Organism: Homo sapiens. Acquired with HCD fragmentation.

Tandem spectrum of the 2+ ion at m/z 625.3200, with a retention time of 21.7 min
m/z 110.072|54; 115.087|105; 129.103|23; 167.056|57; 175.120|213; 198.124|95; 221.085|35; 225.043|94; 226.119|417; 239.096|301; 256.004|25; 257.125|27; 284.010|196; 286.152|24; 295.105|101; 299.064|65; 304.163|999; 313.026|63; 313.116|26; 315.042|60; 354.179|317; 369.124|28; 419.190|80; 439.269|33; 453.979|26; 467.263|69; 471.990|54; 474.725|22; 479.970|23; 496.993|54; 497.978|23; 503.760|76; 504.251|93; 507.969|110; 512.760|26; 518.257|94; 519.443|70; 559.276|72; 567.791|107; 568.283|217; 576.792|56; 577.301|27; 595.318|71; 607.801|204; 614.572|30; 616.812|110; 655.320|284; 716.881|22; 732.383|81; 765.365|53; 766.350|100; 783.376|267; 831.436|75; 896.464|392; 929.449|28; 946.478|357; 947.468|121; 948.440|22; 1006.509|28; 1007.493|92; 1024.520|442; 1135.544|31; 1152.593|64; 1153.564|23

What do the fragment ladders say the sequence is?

Taking the precursor at m/z 625.3200 with its charge of 2+, we get a neutral mass of 1248.625 Da.

Start at 19.018 (water plus a proton) and follow the y series from the C-terminus:
y1 175.120: +156.102 = R
y2 304.163: +129.043 = E
y3 419.190: +115.027 = D
y4 518.257: +99.067 = V
y5 655.320: +137.063 = H
y6 783.376: +128.056 = Q
y7 896.464: +113.088 = L/I
y8 1024.520: +128.056 = Q
y9 1152.593: +128.073 = Q
Gap from the last y ion to MH+: 97.04 = P

b-ion ladder, read starting at the N-terminus, from a single proton (1.007):
b2 226.119: +225.112 = a gap, perhaps P + Q
b3 354.179: +128.060 = Q
b4 467.263: +113.084 = L/I
b5 595.318: +128.055 = Q
b6 732.383: +137.065 = H
b8 946.478: +214.095 = a gap, perhaps D + V
Interval from the last b ion to the full peptide (MH+ less H2O): 285.14 = a gap, perhaps E + R, or V + W

The peptide assignment is PQQLQHVDER, for which the calculated mass is 1248.621 Da. Telling L from I takes more than these masses.

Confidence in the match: almost certain, 99%
Peaks accounted for: 304.163: y2, 1024.520: y8, 226.119: b2, 896.464: y7, 946.478: b8, 354.179: b3, 655.320: y5, 783.376: y6, 568.283: y9-NH3(2+), 175.120: y1, 616.812: precursor-NH3(2+), 567.791: y9-H2O(2+), 766.350: y6-NH3, 198.124: a2, 518.257: y4, 504.251: y8-NH3(2+), 1007.493: y8-NH3, 732.383: b6, 419.190: y3, 503.760: y8-H2O(2+), 595.318: b5, 467.263: b4, 1152.593: y9, 576.792: y9(2+), 110.072: imm. H, 765.365: y6-H2O, 439.269: a4, 1135.544: y9-NH3, 929.449: b8-NH3, 1006.509: y8-H2O, 257.125: internal QQ, 512.760: y8(2+), 286.152: y2-H2O